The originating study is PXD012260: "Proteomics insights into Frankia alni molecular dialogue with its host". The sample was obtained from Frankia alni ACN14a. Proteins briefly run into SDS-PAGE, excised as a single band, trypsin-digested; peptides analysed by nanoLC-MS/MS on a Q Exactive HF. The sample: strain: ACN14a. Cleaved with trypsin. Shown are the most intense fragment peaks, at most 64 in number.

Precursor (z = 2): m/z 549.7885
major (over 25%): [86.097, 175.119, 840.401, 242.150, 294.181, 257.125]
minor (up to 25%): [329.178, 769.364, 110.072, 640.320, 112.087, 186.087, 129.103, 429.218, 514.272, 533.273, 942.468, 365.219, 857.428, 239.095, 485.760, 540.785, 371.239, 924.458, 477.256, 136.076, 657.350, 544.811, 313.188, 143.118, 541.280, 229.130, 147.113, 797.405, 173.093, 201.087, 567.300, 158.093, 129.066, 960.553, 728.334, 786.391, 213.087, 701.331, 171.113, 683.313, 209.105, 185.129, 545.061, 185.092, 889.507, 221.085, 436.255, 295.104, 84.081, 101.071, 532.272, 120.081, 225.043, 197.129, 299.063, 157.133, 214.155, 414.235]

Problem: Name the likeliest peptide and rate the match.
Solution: AGIAEYYRR
Est. probability: 0.99

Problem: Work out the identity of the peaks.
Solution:
mz,ion
175.119,y1 +R
657.350,y4 +YYR
329.178,y4++
786.391,y5 +E
857.428,y6 +A
429.218,y6++
485.760,y7++ +I
514.272,y8++ +G
129.066,b2 +AG
242.150,b3 +I
313.188,b4 +A
924.458,b8
158.093,y1-NH3
477.256,y3-NH3
640.320,y4-NH3
769.364,y5-NH3
840.401,y6-NH3
101.071,a2
214.155,a3
540.785,p-H2O++
541.280,p-NH3++
143.118,int(GI-CO)
157.133,int(IA-CO)
171.113,int(GI)
173.093,int(AE-CO)
185.129,int(IA)
201.087,int(AE)
86.097,immonium L/I
112.087,immonium R-NH3
136.076,immonium Y

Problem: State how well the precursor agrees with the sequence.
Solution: The error is +0.6 ppm relative to the theoretical m/z of 549.7882.